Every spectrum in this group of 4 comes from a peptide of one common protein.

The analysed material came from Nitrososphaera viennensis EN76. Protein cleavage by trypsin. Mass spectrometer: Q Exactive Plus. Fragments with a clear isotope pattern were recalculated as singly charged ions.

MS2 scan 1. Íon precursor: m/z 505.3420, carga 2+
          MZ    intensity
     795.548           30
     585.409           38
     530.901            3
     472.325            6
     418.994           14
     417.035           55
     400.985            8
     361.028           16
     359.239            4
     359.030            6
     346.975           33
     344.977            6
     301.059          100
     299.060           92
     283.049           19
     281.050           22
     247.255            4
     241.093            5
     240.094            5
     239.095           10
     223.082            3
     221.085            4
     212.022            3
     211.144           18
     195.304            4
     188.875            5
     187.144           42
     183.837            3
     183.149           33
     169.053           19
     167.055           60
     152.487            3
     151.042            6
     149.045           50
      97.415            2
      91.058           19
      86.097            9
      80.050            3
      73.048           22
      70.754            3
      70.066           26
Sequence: TLPILLALR
Estimated confidence: 0.99
Marked peaks: a2 at 187.144 | y5 at 585.409 | y7 at 795.548 | imm(P) at 70.066 | imm(L/I) at 86.097 | y4 at 472.325 | y3 at 359.239

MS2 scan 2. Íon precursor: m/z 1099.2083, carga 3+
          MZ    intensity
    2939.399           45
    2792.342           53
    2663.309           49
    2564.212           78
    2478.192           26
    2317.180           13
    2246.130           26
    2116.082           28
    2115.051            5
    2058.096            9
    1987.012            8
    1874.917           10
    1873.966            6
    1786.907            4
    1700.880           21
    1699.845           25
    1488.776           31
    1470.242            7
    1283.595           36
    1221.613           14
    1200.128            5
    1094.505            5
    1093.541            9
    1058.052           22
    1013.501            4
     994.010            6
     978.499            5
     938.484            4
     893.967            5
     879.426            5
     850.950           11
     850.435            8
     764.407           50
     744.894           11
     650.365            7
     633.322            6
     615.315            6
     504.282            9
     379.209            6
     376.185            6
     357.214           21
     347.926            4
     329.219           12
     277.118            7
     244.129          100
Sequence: TAALFEVSC[Carbamidomethyl]AMGALSSPNPGIKDVDNLASFGR
Estimated confidence: 0.99
Marked peaks: b3 at 244.129 | y25 at 2564.212 | y27 at 2792.342 | y7 at 764.407 | y26 at 2663.309 | y28 at 2939.399 | y14 at 1488.776 | y22 at 2246.130 | y16 at 1699.845 | y21++ at 1058.052 | b4 at 357.214 | y11 at 1221.613 | y23 at 2317.180 | a4 at 329.219 | y14++ at 744.894 | b5 at 504.282 | y10 at 1093.541 | y20 at 2058.096 | y16++ at 850.435 | y19 at 1987.012 | int FE at 277.118 | y6 at 650.365 | int FEV at 376.185 | b6-H2O at 615.315 | y19++ at 994.010 | y18 at 1873.966 | b6 at 633.322 | y3 at 379.209 | y17++ at 893.967 | y9 at 978.499 | y8 at 879.426 | y21 at 2115.051 | y17 at 1786.907

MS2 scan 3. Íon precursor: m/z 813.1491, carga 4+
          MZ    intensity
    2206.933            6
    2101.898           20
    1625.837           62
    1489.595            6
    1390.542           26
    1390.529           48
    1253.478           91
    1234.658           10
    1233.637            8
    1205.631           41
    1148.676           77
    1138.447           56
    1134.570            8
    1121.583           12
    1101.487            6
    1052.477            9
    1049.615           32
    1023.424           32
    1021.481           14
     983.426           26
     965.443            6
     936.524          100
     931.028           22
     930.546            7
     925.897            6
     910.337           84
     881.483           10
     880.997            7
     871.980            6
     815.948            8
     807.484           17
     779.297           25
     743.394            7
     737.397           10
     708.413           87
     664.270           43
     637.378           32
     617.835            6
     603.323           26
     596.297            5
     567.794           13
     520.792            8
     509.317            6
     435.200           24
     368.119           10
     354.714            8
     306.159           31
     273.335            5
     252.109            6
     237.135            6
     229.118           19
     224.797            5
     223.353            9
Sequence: RALPAAGAVELVHNFTLVHDDIMDNDEMR
Estimated confidence: 0.99
Marked peaks: b10 at 936.524 | y10 at 1253.478 | b8 at 708.413 | y7 at 910.337 | b12 at 1148.676 | y9 at 1138.447 | y5 at 664.270 | y8 at 1023.424 | b7 at 637.378 | b11 at 1049.615 | y2 at 306.159 | y11 at 1390.542 | y6 at 779.297 | y3 at 435.200 | y17 at 2101.898 | int VE at 229.118 | b9 at 807.484 | int HDD at 368.119 | b16-NH3++ at 815.948 | b8++ at 354.714 | b17++ at 880.997 | y15++ at 925.897 | int HN at 252.109 | b17-H2O++ at 871.980 | y12 at 1489.595 | int VH at 237.135 | b5 at 509.317

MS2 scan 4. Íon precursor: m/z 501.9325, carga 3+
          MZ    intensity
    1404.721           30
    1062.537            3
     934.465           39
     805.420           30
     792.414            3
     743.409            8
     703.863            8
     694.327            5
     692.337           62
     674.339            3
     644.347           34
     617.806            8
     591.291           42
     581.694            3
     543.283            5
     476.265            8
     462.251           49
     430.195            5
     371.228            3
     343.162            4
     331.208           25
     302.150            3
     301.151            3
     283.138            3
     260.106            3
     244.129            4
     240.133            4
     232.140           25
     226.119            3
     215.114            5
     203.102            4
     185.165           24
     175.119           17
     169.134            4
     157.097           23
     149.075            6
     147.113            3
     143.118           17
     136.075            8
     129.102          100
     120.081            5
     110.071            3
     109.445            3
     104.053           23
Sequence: VGIGDKEITEMVGR
Estimated confidence: 0.99
Marked peaks: a2 at 129.102 | y6 at 692.337 | y4 at 462.251 | y5 at 591.291 | y8 at 934.465 | y13 at 1404.721 | y7 at 805.420 | y2 at 232.140 | y3 at 331.208 | b2 at 157.097 | imm(M) at 104.053 | y1 at 175.119 | y11++ at 617.806 | int GDKE at 430.195 | y2-NH3 at 215.114 | int DK at 244.129 | int GIGD at 343.162 | int KEI at 371.228 | int GDK at 301.151

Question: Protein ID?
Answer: Geranylgeranyl pyrophosphate synthase (gds, A0A060HP95).

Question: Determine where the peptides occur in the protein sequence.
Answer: RALPAAGAVELVHNFTLVHDDIMDNDEMR (65-93), VGIGDKEITEMVGR (130-143), TAALFEVSCAMGALSSPNPGIKDVDNLASFGR (181-212), TLPILLALR (248-256).

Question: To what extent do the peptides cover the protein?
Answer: Coverage 25% (84/335 residues).